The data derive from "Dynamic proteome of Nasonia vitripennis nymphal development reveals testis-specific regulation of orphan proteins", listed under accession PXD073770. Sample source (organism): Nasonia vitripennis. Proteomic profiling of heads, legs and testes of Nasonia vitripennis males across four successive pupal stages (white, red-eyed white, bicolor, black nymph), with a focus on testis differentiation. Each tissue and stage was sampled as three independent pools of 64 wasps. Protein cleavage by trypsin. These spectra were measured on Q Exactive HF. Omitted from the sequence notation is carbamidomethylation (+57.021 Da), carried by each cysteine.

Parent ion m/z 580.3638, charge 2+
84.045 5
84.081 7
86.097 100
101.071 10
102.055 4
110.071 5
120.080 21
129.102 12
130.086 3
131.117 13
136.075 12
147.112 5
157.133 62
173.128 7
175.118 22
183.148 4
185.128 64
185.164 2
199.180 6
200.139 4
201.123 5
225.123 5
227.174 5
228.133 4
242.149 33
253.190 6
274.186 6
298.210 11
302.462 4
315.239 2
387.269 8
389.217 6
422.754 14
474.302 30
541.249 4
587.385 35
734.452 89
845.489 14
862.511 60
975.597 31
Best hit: ALLQFLSLVR
Confidence: 99%
Modified residues: none; Molecular formula: C55H94N14O13; Monoisotopic mass: 1158.7125 Da; Explained intensity: 87%; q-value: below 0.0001; Source protein: Tyrosine-protein phosphatase non-receptor type 9 (A0A7M7QR42); Residues: 549-558; Organism: Nasonia vitripennis; Stretches of unproven order: A1-L2
Peak identities: 86.097 (immonium L/I) | 734.452 (y6) | 185.128 (b2) | 157.133 (a2) | 862.511 (y7) | 587.385 (y5) | 242.149 (int. LQ) | 975.597 (y8) | 474.302 (y4) | 175.118 (y1) | 120.080 (immonium F) | 845.489 (y7-NH3) | 422.754 (y7-H2O++) | 298.210 (b3) | 101.071 (immonium Q) | 387.269 (y3) | 173.128 (int. LS-CO) | 389.217 (int. LQF) | 274.186 (y2) | 199.180 (int. LL-CO) | 201.123 (int. LS) | 227.174 (int. LL) | 84.045 (immonium Q-NH3)